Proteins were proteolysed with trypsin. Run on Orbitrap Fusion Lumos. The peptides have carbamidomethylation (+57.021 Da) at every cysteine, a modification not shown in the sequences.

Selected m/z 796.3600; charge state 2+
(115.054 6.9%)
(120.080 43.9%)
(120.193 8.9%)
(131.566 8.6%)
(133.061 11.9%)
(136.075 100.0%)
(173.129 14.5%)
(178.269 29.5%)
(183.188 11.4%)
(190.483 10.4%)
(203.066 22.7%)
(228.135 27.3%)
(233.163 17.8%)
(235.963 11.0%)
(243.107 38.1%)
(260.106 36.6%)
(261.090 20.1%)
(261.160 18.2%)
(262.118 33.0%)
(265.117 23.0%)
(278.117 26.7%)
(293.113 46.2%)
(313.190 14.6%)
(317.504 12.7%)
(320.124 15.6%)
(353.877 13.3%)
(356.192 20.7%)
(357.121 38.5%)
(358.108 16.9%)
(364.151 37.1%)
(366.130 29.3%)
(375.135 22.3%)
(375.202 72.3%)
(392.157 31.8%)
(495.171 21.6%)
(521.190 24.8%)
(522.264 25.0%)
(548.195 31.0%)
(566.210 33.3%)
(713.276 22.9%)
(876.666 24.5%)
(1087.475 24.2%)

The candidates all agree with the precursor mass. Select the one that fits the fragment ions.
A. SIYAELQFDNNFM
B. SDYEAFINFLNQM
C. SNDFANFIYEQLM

The answer is B, SDYEAFINFLNQM.

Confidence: very high
Annotated peaks: 120.080 = F immonium | 136.075 = Y immonium | 203.066 = b2 | 260.106 = y2-H2O | 261.090 = y2-NH3 | 278.117 = y2 | 356.192 = internal LNQ | 364.151 = internal YEA | 366.130 = b3 | 375.135 = y3-NH3 | 375.202 = internal FIN | 392.157 = y3 | 495.171 = b4 | 548.195 = b5-H2O | 566.210 = b5 | 713.276 = b6 | 1087.475 = b9